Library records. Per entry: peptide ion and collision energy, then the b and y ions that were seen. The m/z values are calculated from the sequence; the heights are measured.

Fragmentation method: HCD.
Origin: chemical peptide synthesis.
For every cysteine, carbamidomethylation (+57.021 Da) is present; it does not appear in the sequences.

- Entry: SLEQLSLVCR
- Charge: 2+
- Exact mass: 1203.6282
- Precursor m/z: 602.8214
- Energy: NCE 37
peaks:
    634.334  10000 "y5"
    747.418  6201 "y6"
    201.123  5298 "b2"
    875.477  3799 "y7"
    1004.519  3501 "y8"
    434.218  2800 "y3"
    175.119  2400 "y1"
    547.302  2400 "y4"
    335.150  2000 "y2"
    330.166  1100 "b3"
    458.225  600 "b4"
    571.309  200 "b5"
END

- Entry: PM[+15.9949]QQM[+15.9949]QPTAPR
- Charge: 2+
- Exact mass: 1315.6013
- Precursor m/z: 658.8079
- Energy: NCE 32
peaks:
    541.309  10000 "y5"
    245.095  6802 "b2"
    272.172  5898 "y2"
    1072.520  3899 "y9"
    669.368  3000 "y6"
    944.462  2500 "y8"
    816.403  2400 "y7"
    343.209  2200 "y3"
    373.154  2100 "b3"
    501.213  1300 "b4"
    610.282  1100 "y10(2+)"
    776.307  1000 "b6"
    175.119  800 "y1"
    444.257  700 "y4"
    536.764  600 "y9(2+)"
    648.248  500 "b5"
    1045.444  400 "b9"
    1219.556  400 "y10"
    974.407  200 "b8"
END

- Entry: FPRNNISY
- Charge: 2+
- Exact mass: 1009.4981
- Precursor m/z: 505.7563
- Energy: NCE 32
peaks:
    629.315  10000 "b5"
    182.081  5298 "y1"
    269.113  5200 "y2"
    742.399  4299 "b6"
    829.432  2300 "b7"
    315.161  2200 "b5(2+)"
    863.437  1500 "y7"
    415.219  1100 "b7(2+)"
    766.384  500 "y6"
    371.703  400 "b6(2+)"
    401.230  400 "b3"
    515.273  400 "b4"
    245.128  200 "b2"
END

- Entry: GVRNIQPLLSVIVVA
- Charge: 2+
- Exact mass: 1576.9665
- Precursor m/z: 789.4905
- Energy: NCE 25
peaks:
    645.898  10000 "b12(2+)"
    695.432  6099 "b13(2+)"
    589.356  3301 "b11(2+)"
    668.384  2000 "b6"
    1177.705  1700 "b11"
    496.306  1600 "b9(2+)"
    1290.789  1500 "b12"
    744.967  1300 "b14(2+)"
    189.123  1200 "y2"
    539.822  1200 "b10(2+)"
    587.376  1100 "y6"
    700.460  1100 "y7"
    1389.858  700 "b13"
    540.325  500 "b5"
END

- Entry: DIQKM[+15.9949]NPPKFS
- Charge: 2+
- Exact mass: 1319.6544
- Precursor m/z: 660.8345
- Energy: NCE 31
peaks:
    575.319  10000 "y5"
    746.350  5898 "b6"
    608.313  4800 "b10(2+)"
    229.118  3301 "b2"
    357.177  2800 "b3"
    478.266  2800 "y4"
    964.492  2800 "y8"
    546.779  2500 "y9(2+)"
    603.321  1899 "y10(2+)"
    836.397  1700 "y7"
    253.118  1600 "y2"
    1092.551  1600 "y9"
    485.272  1500 "b4"
    381.213  1400 "y3"
    689.362  1400 "y6"
    632.307  1300 "b5"
    843.403  1200 "b7"
    373.679  1000 "b6(2+)"
    534.779  800 "b9(2+)"
    422.205  700 "b7(2+)"
END

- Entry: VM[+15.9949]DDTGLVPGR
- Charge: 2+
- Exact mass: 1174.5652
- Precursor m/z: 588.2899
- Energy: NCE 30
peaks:
    329.193  10000 "y3"
    929.469  6001 "y9"
    598.367  2900 "y6"
    699.415  2600 "y7"
    428.262  2500 "y4"
    247.111  2100 "b2"
    175.119  1801 "y1"
    814.442  1400 "y8"
    748.318  900 "b7"
    362.138  800 "b3"
    477.165  800 "b4"
    541.346  700 "y5"
    538.756  500 "y10(2+)"
    847.387  500 "b8"
    1076.504  500 "y10"
    232.140  400 "y2"
    578.213  300 "b5"
    635.234  200 "b6"
END

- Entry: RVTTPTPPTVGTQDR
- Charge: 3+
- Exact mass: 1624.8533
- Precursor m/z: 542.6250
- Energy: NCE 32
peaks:
    485.751  10000 "y9(2+)"
    656.373  9702 "b6"
    873.442  5298 "y8"
    576.274  3301 "y5"
    458.272  2400 "b4"
    437.225  2100 "y8(2+)"
    776.390  1801 "y7"
    675.342  1500 "y6"
    970.495  1300 "y9"
    175.119  1100 "y1"
    519.252  500 "y4"
    328.690  300 "b6(2+)"
    377.216  300 "b7(2+)"
    951.526  300 "b9"
    418.204  200 "y3"
END

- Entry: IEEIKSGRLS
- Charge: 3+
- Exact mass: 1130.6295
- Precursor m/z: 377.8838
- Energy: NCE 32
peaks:
    519.289  10000 "y5"
    647.383  5601 "y6"
    432.257  2100 "y4"
    760.468  1500 "y7"
    324.195  1400 "y6(2+)"
    509.780  1000 "y9(2+)"
    243.134  700 "b2"
    380.737  700 "y7(2+)"
    372.177  300 "b3"
    457.259  300 "b8(2+)"
    106.050  200 "y1"
    445.259  200 "y8(2+)"
    219.134  100 "y2"
    375.235  100 "y3"
END

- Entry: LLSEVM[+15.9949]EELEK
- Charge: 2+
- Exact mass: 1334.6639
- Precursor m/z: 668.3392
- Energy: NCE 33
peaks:
    1109.503  10000 "y9"
    227.175  5698 "b2"
    794.360  3799 "y6"
    893.428  2900 "y7"
    147.113  2300 "y1"
    647.325  2100 "y5"
    389.239  1600 "y3"
    518.282  1600 "y4"
    1022.471  1600 "y8"
    447.218  1100 "y7(2+)"
    276.155  1000 "y2"
    314.207  1000 "b3"
    1222.587  1000 "y10"
    555.255  500 "y9(2+)"
    443.250  400 "b4"
    611.797  400 "y10(2+)"
    818.396  200 "b7"
END

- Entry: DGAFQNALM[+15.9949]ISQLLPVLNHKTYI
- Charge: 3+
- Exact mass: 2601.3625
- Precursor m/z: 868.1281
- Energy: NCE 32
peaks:
    244.093  10000 "b3"
    1084.615  8599 "y9"
    173.056  5000 "b2"
    542.811  3601 "y9(2+)"
    391.161  2000 "b4"
    888.494  1600 "y7"
    775.410  1400 "y6"
    1197.699  1400 "y10"
    661.367  1300 "y5"
    704.300  1300 "b7"
    893.500  1300 "y15(2+)"
    524.308  1100 "y4"
    964.419  1000 "b9"
    817.384  800 "b8"
    950.042  800 "y16(2+)"
    1042.582  800 "y18(2+)"
    519.220  700 "b5"
    599.353  600 "y10(2+)"
    1310.783  600 "y11"
    295.165  500 "y2"
    763.440  500 "y13(2+)"
    819.983  500 "y14(2+)"
    985.561  500 "y17(2+)"
    633.263  300 "b6"
END

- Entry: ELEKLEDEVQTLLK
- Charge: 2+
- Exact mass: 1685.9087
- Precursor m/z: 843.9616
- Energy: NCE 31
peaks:
    147.113  10000 "y1"
    1074.568  9165 "y9"
    1187.652  8335 "y10"
    243.134  7500 "b2"
    260.197  6665 "y2"
    658.377  5000 "y11(2+)"
    945.525  5000 "y8"
    373.281  2500 "y3"
    474.329  2500 "y4"
    602.387  2500 "y5"
    613.356  2500 "b5"
    701.456  2500 "y6"
    722.898  2500 "y12(2+)"
    1085.536  2500 "b9"
    372.177  1666 "b3"
    500.271  1666 "b4"
    830.498  1666 "y7"
    857.425  1666 "b7"
    1315.747  1666 "y11"
    1427.726  1666 "b12"
END

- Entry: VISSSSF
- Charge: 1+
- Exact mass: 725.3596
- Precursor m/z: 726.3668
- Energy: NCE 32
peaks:
    213.160  10000 "b2"
    253.118  6401 "y2"
    300.192  4199 "b3"
    166.086  2600 "y1"
    340.150  2100 "y3"
    514.214  1500 "y5"
    387.224  600 "b4"
    427.182  600 "y4"
    561.288  400 "b6"
    474.256  300 "b5"
    627.298  300 "y6"
END

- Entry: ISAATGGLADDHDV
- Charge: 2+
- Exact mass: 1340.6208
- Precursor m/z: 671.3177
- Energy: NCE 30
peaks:
    671.372  10000 "b8"
    999.438  3899 "y10"
    898.390  3799 "y9"
    272.160  1600 "b3"
    1070.475  1600 "y11"
    841.369  1500 "y8"
    201.123  1400 "b2"
    370.172  1400 "y3"
    1141.512  1300 "y12"
    1228.544  1300 "y13"
    671.263  1200 "y6"
    600.226  1100 "y5"
    343.198  900 "b4"
    485.199  700 "y4"
    784.347  700 "y7"
    118.086  500 "y1"
    500.223  400 "y10(2+)"
    535.741  300 "y11(2+)"
    558.288  300 "b7"
END